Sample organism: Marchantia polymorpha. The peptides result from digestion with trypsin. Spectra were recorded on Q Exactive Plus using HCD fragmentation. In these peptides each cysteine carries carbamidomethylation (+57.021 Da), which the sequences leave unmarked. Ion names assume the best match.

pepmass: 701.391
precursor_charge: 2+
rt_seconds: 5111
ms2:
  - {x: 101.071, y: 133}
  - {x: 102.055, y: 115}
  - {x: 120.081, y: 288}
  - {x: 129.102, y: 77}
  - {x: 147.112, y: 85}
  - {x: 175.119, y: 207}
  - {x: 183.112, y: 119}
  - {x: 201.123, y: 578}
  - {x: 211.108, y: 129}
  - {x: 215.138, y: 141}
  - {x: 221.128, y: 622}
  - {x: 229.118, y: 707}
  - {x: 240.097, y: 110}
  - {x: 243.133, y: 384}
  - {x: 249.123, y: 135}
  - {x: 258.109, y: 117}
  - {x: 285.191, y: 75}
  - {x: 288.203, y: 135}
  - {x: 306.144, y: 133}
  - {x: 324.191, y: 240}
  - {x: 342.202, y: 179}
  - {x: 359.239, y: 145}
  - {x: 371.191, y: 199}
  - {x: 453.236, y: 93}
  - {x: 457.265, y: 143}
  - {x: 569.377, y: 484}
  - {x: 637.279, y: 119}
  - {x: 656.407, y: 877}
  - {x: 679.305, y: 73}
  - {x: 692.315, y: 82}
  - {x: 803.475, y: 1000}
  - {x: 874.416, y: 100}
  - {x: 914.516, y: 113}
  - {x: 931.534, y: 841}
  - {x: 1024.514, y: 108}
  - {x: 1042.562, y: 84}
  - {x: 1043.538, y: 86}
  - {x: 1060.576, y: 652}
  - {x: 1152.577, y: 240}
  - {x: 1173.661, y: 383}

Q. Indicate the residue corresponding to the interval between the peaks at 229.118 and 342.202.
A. They sit 113.084 apart, and that matches leucine or isoleucine (L/I) (residue mass 113.084).

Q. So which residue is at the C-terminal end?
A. Arginine [R].

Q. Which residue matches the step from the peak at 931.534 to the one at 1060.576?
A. Peak-to-peak difference 129.042; matches glutamate (E), residue mass 129.043.

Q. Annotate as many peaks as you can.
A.
mz,ion
175.12,y1
288.20,y2
359.24,y3
569.38,y5
656.41,y6
803.48,y7
931.53,y8
1060.58,y9
1173.66,y10
229.12,b2
342.20,b3
1043.54,b9
914.52,y8-NH3
457.27,y8-H2O^2+
1042.56,y9-H2O
211.11,b2-H2O
324.19,b3-H2O
453.24,b4-H2O
102.06,a1
201.12,a2
215.14,int. LE-CO
240.10,int. EQ-H2O
243.13,int. LE
258.11,int. EQ
371.19,int. LEQ
101.07,Q immonium
120.08,F immonium

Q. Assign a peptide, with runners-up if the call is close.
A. EVLEQFSPLALR
Confidence: 99%
Alternative assignments: none in contention